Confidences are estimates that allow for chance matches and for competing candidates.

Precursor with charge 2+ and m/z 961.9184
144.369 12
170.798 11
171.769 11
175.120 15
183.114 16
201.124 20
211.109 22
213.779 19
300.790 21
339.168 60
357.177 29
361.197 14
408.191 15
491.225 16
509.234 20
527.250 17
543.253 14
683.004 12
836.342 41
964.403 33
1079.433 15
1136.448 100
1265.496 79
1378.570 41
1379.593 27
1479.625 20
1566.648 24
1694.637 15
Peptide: EVQSTLEGDQGSC[Carbamidomethyl]GNWR - 99%
PTMs: carbamidomethylation on C13
Molecular formula: C77H119N25O31S
Calculated monoisotopic mass: 1921.8225 Da
Error: -0.1 ppm
Explained intensity: 71%
Matched peaks:
144.369 12 ?
170.798 11 ?
171.769 11 ?
175.120 15 y(1)
183.114 16 ?
201.124 20 a(2)
211.109 22 b(2)-H2O
213.779 19 ?
300.790 21 ?
339.168 60 b(3)-H2O
357.177 29 b(3)
361.197 14 y(2)
408.191 15 ?
491.225 16 ?
509.234 20 ?
527.250 17 b(5)-H2O
543.253 14 ?
683.004 12 ?
836.342 41 y(7)
964.403 33 y(8)
1079.433 15 y(9)
1136.448 100 y(10)
1265.496 79 y(11)
1378.570 41 y(12)
1379.593 27 ?
1479.625 20 y(13)
1566.648 24 y(14)
1694.637 15 ?

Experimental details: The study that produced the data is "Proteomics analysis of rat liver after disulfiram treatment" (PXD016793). Biological source: Rattus norvegicus. Recorded for this sample: strain: Sprague-Dawley; material: liver; treatment: disulfiram; dose: 100 mg/kg body weight; medium: standard diet; time: 12 weeks. enzyme=trypsin. Peptides were fragmented with HCD and the spectra were recorded on Q Exactive.